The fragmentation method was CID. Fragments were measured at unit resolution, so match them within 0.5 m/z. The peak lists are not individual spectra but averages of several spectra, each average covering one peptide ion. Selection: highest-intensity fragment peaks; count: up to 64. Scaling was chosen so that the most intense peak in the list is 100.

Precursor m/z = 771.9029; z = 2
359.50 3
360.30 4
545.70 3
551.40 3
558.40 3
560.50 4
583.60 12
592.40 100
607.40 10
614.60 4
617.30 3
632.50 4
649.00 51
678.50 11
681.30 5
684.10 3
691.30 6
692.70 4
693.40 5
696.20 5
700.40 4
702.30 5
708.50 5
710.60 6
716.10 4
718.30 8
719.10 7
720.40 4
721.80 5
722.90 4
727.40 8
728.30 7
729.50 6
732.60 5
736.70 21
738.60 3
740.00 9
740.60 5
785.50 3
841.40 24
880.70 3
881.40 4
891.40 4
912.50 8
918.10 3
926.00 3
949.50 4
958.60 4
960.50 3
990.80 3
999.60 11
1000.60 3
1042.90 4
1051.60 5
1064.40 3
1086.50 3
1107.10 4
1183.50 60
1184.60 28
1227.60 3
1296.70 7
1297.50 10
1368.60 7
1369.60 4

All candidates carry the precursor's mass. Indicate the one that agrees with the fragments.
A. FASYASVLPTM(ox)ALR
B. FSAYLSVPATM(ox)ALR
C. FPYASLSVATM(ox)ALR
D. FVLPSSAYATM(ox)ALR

D; FVLPSSAYATM(ox)ALR. The counts of b and y ions that match are 4 for A, 5 for B, 6 for C and 14 for D.

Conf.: 99%
Fragment annotation: y5 at 607.40, y6 at 678.50, y7 at 841.40, y8 at 912.50, y9 at 999.60, y10 at 1086.50, y11 at 1183.50, y11^2+ at 592.40, y12 at 1296.70, y12^2+ at 649.00, b3 at 360.30, b7 at 702.30, b13 at 1368.60, y11-H2O^2+ at 583.60, y9 13C at 1000.60, b13 13C at 1369.60